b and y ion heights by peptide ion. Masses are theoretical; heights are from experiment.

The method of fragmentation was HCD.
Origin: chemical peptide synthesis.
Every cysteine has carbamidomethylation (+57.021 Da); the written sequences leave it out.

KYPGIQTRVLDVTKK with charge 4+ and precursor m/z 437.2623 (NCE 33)
<pre>
126.0900,8 "y3³⁺"
147.1128,61 "y1"
188.6314,5 "y3²⁺"
238.1656,19 "y4²⁺"
275.2078,50 "y2"
292.1656,34 "b2"
376.2554,51 "y3"
446.2398,77 "b4"
472.7693,7 "b8²⁺"
475.3239,36 "y4"
479.8058,5 "y8²⁺"
485.6278,100 "y13³⁺"
491.2804,28 "b13³⁺"
522.3035,8 "b9²⁺"
530.3297,59 "y9²⁺"
559.3239,14 "b5"
590.3508,20 "y5"
594.3589,81 "y10²⁺"
636.3589,15 "b11²⁺"
650.9010,18 "y11²⁺"
679.4117,81 "y12²⁺"
703.4349,7 "y6"
727.9381,12 "y13²⁺"
802.5033,4 "y7"
</pre>

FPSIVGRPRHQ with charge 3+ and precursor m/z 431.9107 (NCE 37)
<pre>
147.0764,41 "y1"
245.1284,3 "b2"
284.1353,9 "y2"
375.7095,4 "y6²⁺"
425.2437,13 "y7²⁺"
440.2365,1 "y3"
481.7858,20 "y8²⁺"
525.3018,100 "y9²⁺"
537.2892,16 "y4"
573.8282,41 "y10²⁺"
574.3278,26 "b10²⁺"
750.4118,2 "y6"
849.4802,2 "y7"
</pre>

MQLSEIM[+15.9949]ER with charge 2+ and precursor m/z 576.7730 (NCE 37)
<pre>
175.1190,25 "y1"
260.1064,100 "b2"
282.6441,1 "y4²⁺"
304.1616,9 "y2"
373.1904,8 "b3"
390.6815,1 "y6²⁺"
451.1969,12 "y3"
460.2224,1 "b4"
564.2810,20 "y4"
693.3236,14 "y5"
780.3557,52 "y6"
893.4397,43 "y7"
1021.4983,4 "y8"
</pre>

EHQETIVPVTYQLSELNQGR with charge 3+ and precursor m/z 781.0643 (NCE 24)
<pre>
175.1190,3 "y1"
232.1404,13 "y2"
267.1088,4 "b2"
360.1990,9 "y3"
395.1674,2 "b3"
402.2039,1 "y7²⁺"
419.2087,3 "b7²⁺"
458.7460,3 "y8²⁺"
467.7351,6 "b8²⁺"
474.2419,35 "y4"
517.2693,2 "b9²⁺"
522.7753,4 "y9²⁺"
524.2100,2 "b4"
567.7931,8 "b10²⁺"
587.3260,30 "y5"
604.3069,6 "y10²⁺"
625.2576,6 "b5"
649.3248,2 "b11²⁺"
654.8307,5 "y11²⁺"
713.3541,15 "b12²⁺"
716.3686,28 "y6"
738.3417,25 "b6"
752.8914,34 "y13²⁺"
769.8961,15 "b13²⁺"
802.4255,3 "y14²⁺"
803.4006,91 "y7"
813.4121,3 "b14²⁺"
837.4101,100 "b7"
877.9334,2 "b15²⁺"
916.4847,47 "y8"
934.4629,3 "b8"
934.4755,3 "b16²⁺"
1033.5312,16 "b9"
1044.5432,20 "y9"
1055.5262,1 "b18²⁺"
1084.0370,1 "b19²⁺"
1134.5790,12 "b10"
1207.6066,10 "y10"
1297.6423,4 "b11"
1308.6543,8 "y11"
1407.7227,1 "y12"
1425.7009,4 "b12"
1504.7754,4 "y13"
</pre>

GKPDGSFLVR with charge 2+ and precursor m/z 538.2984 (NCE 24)
<pre>
175.1190,2 "y1"
186.1237,52 "b2"
274.1874,1 "y2"
283.1765,1 "b3"
387.2714,1 "y3"
398.2034,2 "b4"
445.7402,100 "y8²⁺"
455.2249,1 "b5"
509.7876,1 "y9²⁺"
534.3398,1 "y4"
542.2569,1 "b6"
621.3719,1 "y5"
678.3933,7 "y6"
689.3253,1 "b7"
793.4203,4 "y7"
802.4094,1 "b8"
890.4730,79 "y8"
901.4778,1 "b9"
</pre>

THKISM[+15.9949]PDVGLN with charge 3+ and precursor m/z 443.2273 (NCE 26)
<pre>
133.0608,100 "y1"
239.1139,10 "b2"
246.1448,4 "y2"
284.1661,3 "b5²⁺"
303.1663,1 "y3"
367.2088,2 "b3"
402.2347,1 "y4"
406.2102,1 "b7²⁺"
463.7237,16 "b8²⁺"
480.2929,3 "b4"
513.2579,11 "b9²⁺"
541.7686,47 "b10²⁺"
567.3250,1 "b5"
598.3106,8 "b11²⁺"
714.3604,7 "b6"
926.4400,2 "b8"
1025.5084,1 "b9"
1082.5299,14 "b10"
</pre>

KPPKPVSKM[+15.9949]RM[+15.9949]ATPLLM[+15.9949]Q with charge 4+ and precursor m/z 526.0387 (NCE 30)
<pre>
147.0764,89 "y1"
226.1550,16 "b2"
294.1118,43 "y2"
323.2078,5 "b3"
324.2156,3 "b6²⁺"
407.1959,4 "y3"
451.3027,4 "b4"
495.6074,14 "b13³⁺"
527.9583,20 "b14³⁺"
565.6530,100 "b15³⁺"
603.3477,68 "b16³⁺"
652.3595,14 "b17³⁺"
692.3836,1 "b12²⁺"
742.9074,8 "b13²⁺"
847.9758,66 "b15²⁺"
904.5179,25 "b16²⁺"
</pre>